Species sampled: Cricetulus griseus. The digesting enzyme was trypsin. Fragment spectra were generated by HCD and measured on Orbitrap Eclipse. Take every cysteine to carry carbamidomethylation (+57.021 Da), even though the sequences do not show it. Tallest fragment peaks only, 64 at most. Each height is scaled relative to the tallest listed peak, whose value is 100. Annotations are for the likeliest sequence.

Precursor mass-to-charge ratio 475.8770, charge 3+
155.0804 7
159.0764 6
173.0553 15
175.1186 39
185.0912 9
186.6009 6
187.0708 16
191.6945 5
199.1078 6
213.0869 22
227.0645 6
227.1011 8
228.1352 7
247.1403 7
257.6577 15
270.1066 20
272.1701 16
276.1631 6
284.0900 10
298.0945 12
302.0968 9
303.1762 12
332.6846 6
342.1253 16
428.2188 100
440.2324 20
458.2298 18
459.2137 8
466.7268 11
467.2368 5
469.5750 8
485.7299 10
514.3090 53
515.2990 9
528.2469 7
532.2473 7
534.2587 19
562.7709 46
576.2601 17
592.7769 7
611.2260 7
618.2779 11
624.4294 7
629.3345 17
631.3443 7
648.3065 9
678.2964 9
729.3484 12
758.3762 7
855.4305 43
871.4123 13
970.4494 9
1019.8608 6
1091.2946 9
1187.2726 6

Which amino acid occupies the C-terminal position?
Lysine, written K.

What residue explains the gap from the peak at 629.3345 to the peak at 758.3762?
The separation is 129.0417, consistent with glutamate (E) at residue mass 129.0426.

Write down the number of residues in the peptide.
The peptide is 13 residues long.

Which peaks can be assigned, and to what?
y7^2+: 428.2188
y4: 514.3090
y10^2+: 562.7709
y7: 855.4305
int PD: 213.0869
int GPD: 270.1066
y9^2+: 534.2587
y5: 629.3345
int GE: 187.0708
b2: 173.0553
y4^2+: 257.6577
y8^2+: 485.7299
b3-H2O: 284.0900
y8: 970.4494
int PD-CO: 185.0912
b3: 302.0968
int PE: 227.1011
int GP: 155.0804
y6: 758.3762
int GE-CO: 159.0764
int PE-CO: 199.1078

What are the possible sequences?
DGEGPDPEDPNRK
Chance of being right: 0.99
Could also be: none

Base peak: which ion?
The peak at m/z 428.2188 belongs to y7^2+, i.e. the last 7 residues (PEDPNRK), charge 2+.

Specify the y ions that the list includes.
y4, y5, y6, y7, y8, y9 and y10.